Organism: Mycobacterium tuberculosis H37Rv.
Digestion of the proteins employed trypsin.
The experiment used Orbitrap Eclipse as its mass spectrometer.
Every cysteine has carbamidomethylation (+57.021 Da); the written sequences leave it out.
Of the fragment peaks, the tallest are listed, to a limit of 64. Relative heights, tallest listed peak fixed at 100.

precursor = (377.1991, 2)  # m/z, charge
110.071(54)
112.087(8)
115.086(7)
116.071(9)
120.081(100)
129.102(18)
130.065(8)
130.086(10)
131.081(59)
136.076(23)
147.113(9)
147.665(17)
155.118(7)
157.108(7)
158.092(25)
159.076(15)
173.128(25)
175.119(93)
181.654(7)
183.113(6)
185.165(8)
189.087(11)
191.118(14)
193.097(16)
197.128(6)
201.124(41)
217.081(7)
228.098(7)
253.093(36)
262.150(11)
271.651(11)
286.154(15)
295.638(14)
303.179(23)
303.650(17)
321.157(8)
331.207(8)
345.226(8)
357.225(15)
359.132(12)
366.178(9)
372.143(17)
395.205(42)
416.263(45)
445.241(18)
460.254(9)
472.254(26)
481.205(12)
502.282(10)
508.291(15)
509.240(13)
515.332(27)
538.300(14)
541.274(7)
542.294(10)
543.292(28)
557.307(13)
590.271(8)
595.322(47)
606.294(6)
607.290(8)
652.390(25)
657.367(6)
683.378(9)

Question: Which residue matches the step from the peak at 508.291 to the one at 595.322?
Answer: The match is serine (S): gap 87.031, residue mass 87.032.

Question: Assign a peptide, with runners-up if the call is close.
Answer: SASIGYR (secure, 98%)

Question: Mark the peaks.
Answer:
112.087  Imm-R-NH3
131.081  a2
136.076  Imm-Y
157.108  y1-H2O
158.092  y1-NH3
159.076  b2
175.119  y1
228.098  b3-H2O
321.157  y2-NH3
395.205  y3
508.291  y4
595.322  y5

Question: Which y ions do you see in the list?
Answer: y1, y3, y4 and y5.